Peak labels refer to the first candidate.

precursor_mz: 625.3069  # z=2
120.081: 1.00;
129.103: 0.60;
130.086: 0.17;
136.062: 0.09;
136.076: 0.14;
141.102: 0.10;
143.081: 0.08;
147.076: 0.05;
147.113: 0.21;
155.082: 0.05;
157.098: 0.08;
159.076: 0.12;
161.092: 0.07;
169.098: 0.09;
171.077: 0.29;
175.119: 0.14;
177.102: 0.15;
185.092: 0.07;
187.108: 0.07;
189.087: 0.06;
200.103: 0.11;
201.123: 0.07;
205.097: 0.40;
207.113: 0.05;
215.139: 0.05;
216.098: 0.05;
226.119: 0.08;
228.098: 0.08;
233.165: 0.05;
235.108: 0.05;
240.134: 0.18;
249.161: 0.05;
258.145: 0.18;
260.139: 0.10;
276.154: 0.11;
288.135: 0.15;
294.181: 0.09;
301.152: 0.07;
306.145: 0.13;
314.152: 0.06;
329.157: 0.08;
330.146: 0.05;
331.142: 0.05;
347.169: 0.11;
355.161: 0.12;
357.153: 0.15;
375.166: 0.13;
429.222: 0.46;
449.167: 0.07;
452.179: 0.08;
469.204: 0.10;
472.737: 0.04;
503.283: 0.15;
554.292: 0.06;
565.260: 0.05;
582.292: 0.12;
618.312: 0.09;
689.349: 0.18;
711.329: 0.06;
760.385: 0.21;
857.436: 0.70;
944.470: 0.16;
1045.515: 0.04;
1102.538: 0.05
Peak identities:
147.113  y1 +K
276.154  y2 +E
503.283  y4 +NI
618.312  y5 +D
689.349  y6 +A
760.385  y7 +A
857.436  y8 +P
429.222  y8^2+
944.470  y9 +S
472.737  y9^2+
1045.515  y10 +T
1102.538  y11 +G
205.097  b2 +FG
306.145  b3 +T
129.103  y1-H2O
130.086  y1-NH3
258.145  y2-H2O
288.135  b3-H2O
375.166  b4-H2O
177.102  a2
141.102  int PA-CO
143.081  int AA
157.098  int SP-CO
159.076  int GT
161.092  int TS-CO
169.098  int PA
171.077  int TS-H2O
185.092  int SP
189.087  int TS
240.134  int PAA
355.161  int PAAD
469.204  int PAADN
582.292  int PAADNI
120.081  imm F
Possible sequences:
  FGTSPAADNIEK [99%]
Mods: none; Theoretical neutral mass: 1248.5986 Da; Mass error: +0.5 ppm; Intensity explained: 75%; Cleavages seen: 10 of 11; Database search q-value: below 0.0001; Taxon: Mus musculus; Precursor neutral mass: 1248.599 Da

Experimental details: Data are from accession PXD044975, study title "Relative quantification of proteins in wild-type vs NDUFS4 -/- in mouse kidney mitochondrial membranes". This sample is of Mus musculus origin. Kidney mitochondrial membranes (20 µg) digested with trypsin in 0.5% deoxycholate for 48 h; deoxycholate removed by ethyl acetate extraction; nano C18 reverse-phase LC, 84 min gradient; Q Exactive Plus, HCD top-10 DDA, label-free. Recorded for this sample: material: kidney mitochondrial membranes; genotype: wild type; health: healthy; time: age 4-5 weeks. Enzyme: trypsin. Fragmentation | HCD.